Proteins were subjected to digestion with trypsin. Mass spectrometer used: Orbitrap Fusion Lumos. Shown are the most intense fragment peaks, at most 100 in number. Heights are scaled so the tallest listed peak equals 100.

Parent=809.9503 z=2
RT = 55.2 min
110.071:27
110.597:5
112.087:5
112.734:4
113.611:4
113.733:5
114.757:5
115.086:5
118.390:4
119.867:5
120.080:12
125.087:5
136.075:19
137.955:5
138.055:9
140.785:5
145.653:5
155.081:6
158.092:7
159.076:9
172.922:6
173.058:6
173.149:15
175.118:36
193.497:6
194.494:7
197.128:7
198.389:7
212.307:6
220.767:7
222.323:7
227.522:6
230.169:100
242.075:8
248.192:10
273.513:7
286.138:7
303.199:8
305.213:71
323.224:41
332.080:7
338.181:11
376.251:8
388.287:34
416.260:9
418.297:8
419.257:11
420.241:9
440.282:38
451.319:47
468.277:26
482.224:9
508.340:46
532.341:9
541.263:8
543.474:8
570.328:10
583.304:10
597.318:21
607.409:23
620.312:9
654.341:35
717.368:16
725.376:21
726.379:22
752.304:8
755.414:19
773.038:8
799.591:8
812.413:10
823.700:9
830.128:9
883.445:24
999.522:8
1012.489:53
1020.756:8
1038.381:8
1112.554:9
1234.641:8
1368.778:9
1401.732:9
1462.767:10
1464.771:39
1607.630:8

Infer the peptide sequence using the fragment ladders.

The neutral mass calculated from the precursor m/z 809.9503 and charge 2+ is 1617.886 Da.

y-ion ladder, read starting at the C-terminus, from H2O plus a proton (19.018):
y1 451.319: +432.301 = K(+304.21)
y2 508.340: +57.021 = G
y3 607.409: +99.069 = V
Going from the last y ion to the whole peptide (MH+): 1011.48 = a gap of unknown composition

b series | from N-terminus | start H+ (1.007):
b1 468.277: +467.270 = Y with the terminal +304.21
b2 597.318: +129.041 = E
b3 654.341: +57.023 = G
b4 725.376: +71.035 = A
b5 812.413: +87.037 = S
b6 883.445: +71.032 = A
b7 1012.489: +129.044 = E
The whole peptide (MH+ - H2O) lies 588.39 above the last b ion, matching a gap, perhaps K(+304.21) + R

Peptide match (+304.21)-YEGASAEVGK(+304.21); calc. mass 1617.886 Da.

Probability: 99%
Assigned peaks: 136.075: Imm-Y | 286.138: internal EVG | 305.213: whole tag | 440.282: a1 | 451.319: y1 | 468.277: b1 | 508.340: y2 | 597.318: b2 | 607.409: y3 | 654.341: b3 | 725.376: b4 | 812.413: b5 | 883.445: b6 | 1012.489: b7